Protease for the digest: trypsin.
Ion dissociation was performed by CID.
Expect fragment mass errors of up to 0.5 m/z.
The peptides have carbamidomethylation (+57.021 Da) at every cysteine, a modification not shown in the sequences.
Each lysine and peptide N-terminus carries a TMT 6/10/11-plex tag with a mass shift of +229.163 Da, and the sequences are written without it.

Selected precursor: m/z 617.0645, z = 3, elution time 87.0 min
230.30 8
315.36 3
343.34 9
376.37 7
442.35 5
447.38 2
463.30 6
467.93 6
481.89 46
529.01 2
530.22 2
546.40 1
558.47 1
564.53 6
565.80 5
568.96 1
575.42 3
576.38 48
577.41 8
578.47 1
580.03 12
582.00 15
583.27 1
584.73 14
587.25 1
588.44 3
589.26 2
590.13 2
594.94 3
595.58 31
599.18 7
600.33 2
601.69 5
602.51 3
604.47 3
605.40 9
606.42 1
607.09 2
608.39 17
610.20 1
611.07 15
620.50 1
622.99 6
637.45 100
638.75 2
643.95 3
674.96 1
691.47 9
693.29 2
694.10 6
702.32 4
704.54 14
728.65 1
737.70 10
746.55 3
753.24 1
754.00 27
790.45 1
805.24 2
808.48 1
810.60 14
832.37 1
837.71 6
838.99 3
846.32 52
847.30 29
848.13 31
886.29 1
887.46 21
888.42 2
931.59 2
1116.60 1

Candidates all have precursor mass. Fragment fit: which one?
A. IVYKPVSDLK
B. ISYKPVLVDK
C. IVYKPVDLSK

Option C: IVYKPVDLSK.

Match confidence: 99%
Identified fragments: {"637.45": "b7++", "576.38": "y3", "481.89": "b4++", "754.00": "y9++", "887.46": "y6", "611.07": "precursor-H2O+++", "704.54": "y8++", "580.03": "b6++", "737.70": "b9++", "691.47": "y4", "605.40": "b3", "343.34": "b1", "376.37": "y1", "694.10": "b8++", "463.30": "y2", "622.99": "y7++", "442.35": "b2", "315.36": "a1", "888.42": "y6 M+1", "606.42": "b3 M+1"}